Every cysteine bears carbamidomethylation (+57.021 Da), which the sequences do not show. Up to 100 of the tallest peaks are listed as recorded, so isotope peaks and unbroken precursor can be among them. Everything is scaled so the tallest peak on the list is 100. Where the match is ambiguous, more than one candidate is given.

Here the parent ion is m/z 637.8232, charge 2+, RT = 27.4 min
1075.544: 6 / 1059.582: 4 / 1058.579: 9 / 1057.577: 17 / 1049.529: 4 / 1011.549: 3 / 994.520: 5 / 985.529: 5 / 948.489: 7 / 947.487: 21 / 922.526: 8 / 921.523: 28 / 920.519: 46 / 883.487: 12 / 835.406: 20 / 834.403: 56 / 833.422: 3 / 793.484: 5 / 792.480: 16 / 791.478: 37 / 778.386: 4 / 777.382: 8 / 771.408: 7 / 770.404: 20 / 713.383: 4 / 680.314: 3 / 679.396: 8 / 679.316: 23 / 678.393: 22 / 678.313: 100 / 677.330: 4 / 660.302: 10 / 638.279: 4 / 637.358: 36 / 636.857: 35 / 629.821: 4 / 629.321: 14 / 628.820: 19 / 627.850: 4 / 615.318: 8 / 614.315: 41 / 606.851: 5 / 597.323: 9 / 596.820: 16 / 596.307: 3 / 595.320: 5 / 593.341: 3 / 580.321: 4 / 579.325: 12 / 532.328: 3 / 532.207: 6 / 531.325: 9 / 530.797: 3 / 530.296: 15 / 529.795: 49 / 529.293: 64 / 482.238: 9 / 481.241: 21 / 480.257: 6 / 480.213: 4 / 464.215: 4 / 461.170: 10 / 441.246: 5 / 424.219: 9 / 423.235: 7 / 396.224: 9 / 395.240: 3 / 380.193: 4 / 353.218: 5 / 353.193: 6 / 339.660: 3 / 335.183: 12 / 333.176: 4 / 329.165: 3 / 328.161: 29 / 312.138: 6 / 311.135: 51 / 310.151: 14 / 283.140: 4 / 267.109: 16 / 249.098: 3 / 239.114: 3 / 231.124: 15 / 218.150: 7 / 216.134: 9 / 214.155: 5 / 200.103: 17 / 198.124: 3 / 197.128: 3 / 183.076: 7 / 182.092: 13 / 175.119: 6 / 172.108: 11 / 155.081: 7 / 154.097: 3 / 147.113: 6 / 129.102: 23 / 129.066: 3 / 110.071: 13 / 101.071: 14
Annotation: 147.113 [y1]; 218.150 [y2]; 333.176 [y3]; 480.213 [y4]; 678.313 [y6]; 339.660 [y6 2+]; 777.382 [y7]; 834.403 [y8]; 947.487 [y9]; 1075.544 [y10]; 200.103 [b2]; 328.161 [b3]; 441.246 [b4]; 129.102 [y1-H2O]; 614.315 [y6-CH4SO]; 660.302 [y6-H2O]; 713.383 [y7-CH4SO]; 380.193 [y7-H2O 2+]; 770.404 [y8-CH4SO]; 883.487 [y9-CH4SO]; 1011.549 [y10-CH4SO]; 182.092 [b2-H2O]; 183.076 [b2-NH3]; 310.151 [b3-H2O]; 311.135 [b3-NH3]; 423.235 [b4-H2O]; 424.219 [b4-NH3]; 480.257 [b5-H2O]; 481.241 [b5-NH3]; 579.325 [b6-H2O]; 101.071 [a1]; 172.108 [a2]; 628.820 [p-H2O 2+]; 197.128 [internal-VP]; 461.170 [internal-PTM(ox)N(deam)]; 532.207 [internal-PTM(ox)N(deam)A]; 312.138 [b3-NH3 isotope]; 329.165 [b3 isotope]; 615.318 [y6-CH4SO isotope]; 629.321 [p-H2O 2+ isotope]; 629.821 [p-H2O 2+ 2nd isotope]; 679.316 [y6 isotope]; 680.314 [y6 2nd isotope]; 771.408 [y8-CH4SO isotope]; 778.386 [y7 isotope]; 835.406 [y8 isotope]; 948.489 [y9 isotope]
Proposed peptides:
- QAQIGVPTM(ox)N(deam)AK | secure
Calculated mass: 1273.6336 Da
Precursor error: -1.4 ppm
Explained intensity: 52%
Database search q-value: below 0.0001
Observed mass: 1273.632 Da

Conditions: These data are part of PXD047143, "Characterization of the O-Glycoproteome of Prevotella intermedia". The sample analysed here came from Prevotella intermedia ATCC 25611 = DSM 20706. The digesting enzyme was trypsin. Instrument of acquisition: Orbitrap Fusion Lumos.